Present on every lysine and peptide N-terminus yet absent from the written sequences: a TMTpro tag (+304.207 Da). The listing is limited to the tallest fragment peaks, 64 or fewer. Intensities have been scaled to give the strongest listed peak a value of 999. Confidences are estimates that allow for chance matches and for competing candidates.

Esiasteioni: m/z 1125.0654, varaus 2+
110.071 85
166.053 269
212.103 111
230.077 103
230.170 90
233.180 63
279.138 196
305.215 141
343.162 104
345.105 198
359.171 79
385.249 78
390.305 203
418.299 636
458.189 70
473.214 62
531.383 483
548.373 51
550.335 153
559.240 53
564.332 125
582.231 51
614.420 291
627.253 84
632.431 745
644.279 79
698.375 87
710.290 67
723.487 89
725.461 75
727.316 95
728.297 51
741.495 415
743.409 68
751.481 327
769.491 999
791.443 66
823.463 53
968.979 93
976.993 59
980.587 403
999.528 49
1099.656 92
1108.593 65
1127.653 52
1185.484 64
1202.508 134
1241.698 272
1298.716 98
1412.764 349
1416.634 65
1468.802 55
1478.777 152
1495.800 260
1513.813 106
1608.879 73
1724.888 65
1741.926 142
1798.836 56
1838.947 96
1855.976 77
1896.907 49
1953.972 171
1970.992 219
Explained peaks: 769.491 = b4, 632.431 = b3, 418.299 = b1, 531.383 = b2, 741.495 = a4, 980.587 = b6, 1412.764 = b10, 751.481 = b4-H2O, 614.420 = b3-H2O, 1241.698 = b8, 166.053 = y1, 1495.800 = b11-H2O, 1970.992 = b15, 390.305 = a1, 345.105 = internal-DND, 279.138 = y2, 1953.972 = b15-NH3, 1741.926 = b13, 305.215 = intact tag, 212.103 = internal-PN, 1513.813 = b11, 343.162 = internal-LDN, 230.077 = internal-DN, 1298.716 = b9, 1838.947 = b14-NH3, 1099.656 = a7, 698.375 = b10-NH3^2, 110.071 = H immonium, 359.171 = internal-PNF, 644.279 = internal-PNFNGN, 1855.976 = b14, 1608.879 = b12-H2O, 458.189 = internal-LDND, 1724.888 = b13-NH3, 1416.634 = y13-CH4SO, 473.214 = internal-PNFN, 976.993 = b15-H2O^2, 559.240 = y5-CH4SO, 1127.653 = b7
ID: IITHPNFNGNTLDNDIM[+15.9949] (0.99)
Formula: C91[13C]7H154N24[15N]2O32S | Mass error: +1.9 ppm | From protein: Trypsin (P00761) | Taxon: Sus scrofa | Peptide ends: one end was not made by the enzyme

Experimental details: Organism of origin: Mus musculus. Sample conditions: strain: C57BL/6J; genotype: wild type; mixed in run: ages 6, 15, 24 and 30 months. Cleavage enzyme: trypsin. Mass spectrometer: Orbitrap Fusion Lumos.